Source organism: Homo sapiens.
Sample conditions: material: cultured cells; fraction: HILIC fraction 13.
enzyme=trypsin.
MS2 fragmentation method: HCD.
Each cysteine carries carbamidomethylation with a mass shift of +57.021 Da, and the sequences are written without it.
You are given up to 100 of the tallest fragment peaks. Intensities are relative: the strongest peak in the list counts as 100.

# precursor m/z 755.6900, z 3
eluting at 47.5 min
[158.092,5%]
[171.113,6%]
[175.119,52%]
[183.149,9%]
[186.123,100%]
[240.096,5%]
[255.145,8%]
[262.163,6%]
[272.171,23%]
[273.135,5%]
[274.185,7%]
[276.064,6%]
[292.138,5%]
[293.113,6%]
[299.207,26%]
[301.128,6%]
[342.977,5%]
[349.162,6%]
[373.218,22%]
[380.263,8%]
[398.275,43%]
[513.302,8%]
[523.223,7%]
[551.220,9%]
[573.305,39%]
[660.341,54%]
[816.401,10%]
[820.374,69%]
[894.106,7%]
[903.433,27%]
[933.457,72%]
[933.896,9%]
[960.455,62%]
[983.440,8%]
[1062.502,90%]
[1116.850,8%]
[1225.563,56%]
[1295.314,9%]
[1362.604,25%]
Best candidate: IGKVDCTQHYELCSGNQVR selected as M+1
P(correct): 90%
Modifications: only the fixed ones
Formula: C93H150N30O32S2
Monoisotopic mass: 2263.0474 Da
Backbone bonds with an ion: 13 of 18
Protein match: Thioredoxin domain-containing protein 5 (TXNDC5, Q8NBS9)
Residues: 242-260
Neutral mass: 2264.048 Da (M+1 peak)
Stretches of unproven order: I1-G2, C6-Q8, G15-Q17
Identified fragments: y1 = 175.119; y2 = 274.185; y5 = 573.305; y6 = 660.341; y7 = 820.374; y8 = 933.457; y9 = 1062.502; y10 = 1225.563; y11 = 1362.604; y15 2+ = 933.896; y16 2+ = 983.440; b2 = 171.113; b3 = 299.207; b4 = 398.275; b5 = 513.302; y1-NH3 = 158.092; b4-H2O = 380.263; internal GK = 186.123; internal HY-CO = 273.135; internal DC = 276.064; internal YE = 293.113; internal HY = 301.128